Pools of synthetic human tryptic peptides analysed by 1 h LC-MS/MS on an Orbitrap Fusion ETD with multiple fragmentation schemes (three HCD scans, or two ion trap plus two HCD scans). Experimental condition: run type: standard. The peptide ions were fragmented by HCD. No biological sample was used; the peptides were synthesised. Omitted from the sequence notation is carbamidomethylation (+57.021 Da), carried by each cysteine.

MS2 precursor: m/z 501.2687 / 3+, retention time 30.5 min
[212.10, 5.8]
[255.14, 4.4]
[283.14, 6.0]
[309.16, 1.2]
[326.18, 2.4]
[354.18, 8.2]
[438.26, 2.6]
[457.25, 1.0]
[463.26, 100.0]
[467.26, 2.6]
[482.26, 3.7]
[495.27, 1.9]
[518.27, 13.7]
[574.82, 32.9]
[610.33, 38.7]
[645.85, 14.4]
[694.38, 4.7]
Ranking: {"GGPAALCGATFKPVR": "fairly high"}
PTMs: only the fixed ones
Formula: C66H108N20O18S
Theoretical neutral mass: 1500.7871 Da
Precursor error: -1.9 ppm
Cleavages seen: 7 of 14
Precursor neutral mass: 1500.784 Da
Stretches of unproven order: G8-R15
Ion assignments: 212.10: b3 | 255.14: a4 | 283.14: b4 | 326.18: a5 | 354.18: b5 | 438.26: y8^2 | 463.26: y13^3 | 467.26: b6 | 482.26: y14^3 | 495.27: precursor-H2O^3 | 518.27: y9^2 | 574.82: y10^2 | 610.33: y11^2 | 645.85: y12^2 | 694.38: y13^2